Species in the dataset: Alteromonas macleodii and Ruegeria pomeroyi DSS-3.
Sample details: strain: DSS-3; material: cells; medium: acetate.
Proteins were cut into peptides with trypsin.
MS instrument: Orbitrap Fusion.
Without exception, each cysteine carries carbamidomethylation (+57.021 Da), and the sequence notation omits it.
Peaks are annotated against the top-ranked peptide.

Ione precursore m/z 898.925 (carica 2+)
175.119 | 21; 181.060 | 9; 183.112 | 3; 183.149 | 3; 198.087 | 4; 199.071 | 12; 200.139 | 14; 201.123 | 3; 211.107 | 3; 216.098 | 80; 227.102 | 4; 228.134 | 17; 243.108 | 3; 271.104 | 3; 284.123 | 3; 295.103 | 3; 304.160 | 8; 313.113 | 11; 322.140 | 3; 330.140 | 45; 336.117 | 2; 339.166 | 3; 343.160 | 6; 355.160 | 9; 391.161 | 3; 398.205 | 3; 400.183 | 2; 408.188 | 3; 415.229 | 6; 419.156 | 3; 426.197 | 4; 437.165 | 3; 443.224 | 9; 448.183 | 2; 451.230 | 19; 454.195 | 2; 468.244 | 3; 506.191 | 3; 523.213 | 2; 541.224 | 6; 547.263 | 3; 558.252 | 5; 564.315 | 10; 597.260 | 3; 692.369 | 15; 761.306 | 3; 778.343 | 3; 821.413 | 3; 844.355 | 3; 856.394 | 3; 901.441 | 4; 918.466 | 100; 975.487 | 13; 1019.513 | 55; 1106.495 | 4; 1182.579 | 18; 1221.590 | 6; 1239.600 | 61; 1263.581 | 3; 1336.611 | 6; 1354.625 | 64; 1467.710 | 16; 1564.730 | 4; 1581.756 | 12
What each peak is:
175.119 y1
304.160 y2
451.230 y3
564.315 y4
692.369 y5
821.413 y6
918.466 y7
1019.513 y8
1182.579 y9
1239.600 y10
1354.625 y11
1467.710 y12
1581.756 y13
216.098 b2
330.140 b3
443.224 b4
558.252 b5
778.343 b7
901.441 y7-NH3
1221.590 y10-H2O
1336.611 y11-H2O
1564.730 y13-NH3
198.087 b2-H2O
199.071 b2-NH3
313.113 b3-NH3
426.197 b4-NH3
541.224 b5-NH3
597.260 b6-H2O
761.306 b7-NH3
415.229 a4
200.139 internal NL-CO
227.102 internal PE
228.134 internal NL
243.108 internal QN
322.140 internal GYT
336.117 internal DGY
343.160 internal NLD
355.160 internal PEQ
400.183 internal NLDG
437.165 internal DGYT
468.244 internal PEQI
Possible sequences: {"SQNLDGYTPEQIFER": "99%"}
Theoretical neutral mass: 1795.8377 Da
Bonds covered: 13 of 14
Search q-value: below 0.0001
Neutral mass: 1795.835 Da